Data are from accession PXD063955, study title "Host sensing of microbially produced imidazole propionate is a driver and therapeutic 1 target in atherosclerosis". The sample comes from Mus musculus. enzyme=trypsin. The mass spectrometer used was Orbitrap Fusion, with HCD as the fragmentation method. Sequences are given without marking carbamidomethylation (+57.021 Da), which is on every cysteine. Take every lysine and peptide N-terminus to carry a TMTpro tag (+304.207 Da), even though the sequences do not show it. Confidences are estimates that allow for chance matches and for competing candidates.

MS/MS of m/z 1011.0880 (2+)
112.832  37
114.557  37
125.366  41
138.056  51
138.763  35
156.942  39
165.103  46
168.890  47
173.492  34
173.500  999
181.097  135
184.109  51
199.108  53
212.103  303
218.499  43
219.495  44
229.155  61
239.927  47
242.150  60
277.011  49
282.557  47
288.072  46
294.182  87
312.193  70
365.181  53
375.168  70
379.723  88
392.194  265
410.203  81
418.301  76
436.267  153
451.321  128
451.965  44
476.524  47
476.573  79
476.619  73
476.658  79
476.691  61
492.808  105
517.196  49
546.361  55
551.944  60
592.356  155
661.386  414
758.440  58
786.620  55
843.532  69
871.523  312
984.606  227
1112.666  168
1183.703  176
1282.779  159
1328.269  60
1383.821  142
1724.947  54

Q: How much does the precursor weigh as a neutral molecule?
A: (m/z − 1.00728) × 2 = 2020.161 Da.

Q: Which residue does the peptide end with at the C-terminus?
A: Proline, written P.

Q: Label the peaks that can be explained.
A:
- y2, 229.16
- y3-H2O, 312.19
- int(TPNP), 410.20
- b1, 418.30
- b2, 546.36
- b3, 661.39
- b4, 758.44
- a5, 843.53
- b5, 871.52
- b6, 984.61
- b7, 1112.67
- b8, 1183.70
- b9, 1282.78
- b10, 1383.82

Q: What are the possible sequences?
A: IQDPLLQAVTPNPTLP, 99%

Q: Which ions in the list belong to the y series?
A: y2.

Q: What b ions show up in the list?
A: b1, b2, b3, b4, b5, b6, b7, b8, b9 and b10.